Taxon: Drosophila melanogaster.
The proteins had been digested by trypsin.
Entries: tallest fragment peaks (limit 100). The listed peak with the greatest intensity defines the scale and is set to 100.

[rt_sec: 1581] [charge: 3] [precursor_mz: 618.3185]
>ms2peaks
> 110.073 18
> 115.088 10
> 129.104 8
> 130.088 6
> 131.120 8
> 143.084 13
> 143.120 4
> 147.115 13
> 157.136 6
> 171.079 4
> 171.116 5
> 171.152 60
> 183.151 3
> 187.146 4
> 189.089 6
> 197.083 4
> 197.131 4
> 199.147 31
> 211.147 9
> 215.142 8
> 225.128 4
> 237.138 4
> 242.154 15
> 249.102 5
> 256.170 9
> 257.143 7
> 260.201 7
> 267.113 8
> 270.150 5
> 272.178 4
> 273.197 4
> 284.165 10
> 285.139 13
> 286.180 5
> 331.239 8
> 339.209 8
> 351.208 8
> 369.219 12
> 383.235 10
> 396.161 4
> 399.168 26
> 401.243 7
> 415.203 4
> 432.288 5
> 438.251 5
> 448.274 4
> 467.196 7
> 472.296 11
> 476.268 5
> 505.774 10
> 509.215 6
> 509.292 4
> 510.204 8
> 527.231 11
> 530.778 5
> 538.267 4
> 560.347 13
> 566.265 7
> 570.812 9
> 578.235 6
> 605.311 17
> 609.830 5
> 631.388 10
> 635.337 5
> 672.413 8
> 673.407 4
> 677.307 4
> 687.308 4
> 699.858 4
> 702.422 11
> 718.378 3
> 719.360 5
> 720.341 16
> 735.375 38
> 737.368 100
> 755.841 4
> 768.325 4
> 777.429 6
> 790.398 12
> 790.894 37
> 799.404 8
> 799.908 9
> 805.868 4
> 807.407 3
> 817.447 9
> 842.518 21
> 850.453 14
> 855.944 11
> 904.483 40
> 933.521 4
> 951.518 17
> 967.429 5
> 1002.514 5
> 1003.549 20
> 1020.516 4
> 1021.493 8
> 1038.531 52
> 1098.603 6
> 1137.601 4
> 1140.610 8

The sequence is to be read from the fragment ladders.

Precursor: m/z 618.3185; charge: 3+; neutral mass: 1851.934 Da.

y-ion ladder, read starting at the C-terminus, from H2O plus a proton (19.018):
y1 147.115: +128.097 = K
y2 260.201: +113.086 = L/I
y3 331.239: +71.038 = A
y4 432.288: +101.049 = T
y(n) 560.347: +128.059 = a gap that fits Q, or A + G (order open)
y(n) 631.388: +71.041 = A
y(n) 702.422: +71.034 = A
y(n) 817.447: +115.025 = D
y(n) 904.483: +87.036 = S
y(n) 1003.549: +99.066 = V
y(n) 1140.610: +137.061 = H
Mass difference, last y ion to MH+: 712.33 = a stretch of undetermined residues

In the b series, reading runs from the N-terminus and begins at a proton (1.007):
b2 143.084: +142.077 = tentatively A + A
b3 256.170: +113.086 = L/I

The complement of y 1140.610 lies 457.17 from b 256.170: a stretch of undetermined residues

Together the steps give <142.077>L<457.17>HVSDAA<128.059>TALK, with each open stretch written as its mass. L stands for leucine or isoleucine, which have the same mass.

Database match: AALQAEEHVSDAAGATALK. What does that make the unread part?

Gap 142.077 -> AA (142.074)
Gap 457.17 -> QAEE (457.181)
Gap 128.059 -> GA (128.059)
Whole peptide: calculated 1851.933 Da, measured 1851.934.

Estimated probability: 99%
Annotation:
147.115,y1
260.201,y2
331.239,y3
432.288,y4
560.347,y6
631.388,y7
702.422,y8
817.447,y9
904.483,y10
1003.549,y11
1140.610,y12
570.812,y12 2+
635.337,y13 2+
699.858,y14 2+
735.375,y15 2+
799.404,y16 2+
855.944,y17 2+
143.084,b2
256.170,b3
129.104,y1-H2O
130.088,y1-NH3
790.398,y16-H2O 2+
790.894,y16-NH3 2+
115.088,a2
286.180,internal TAL
467.196,internal AEEH
110.073,immonium H
799.908,y16 2+ 13C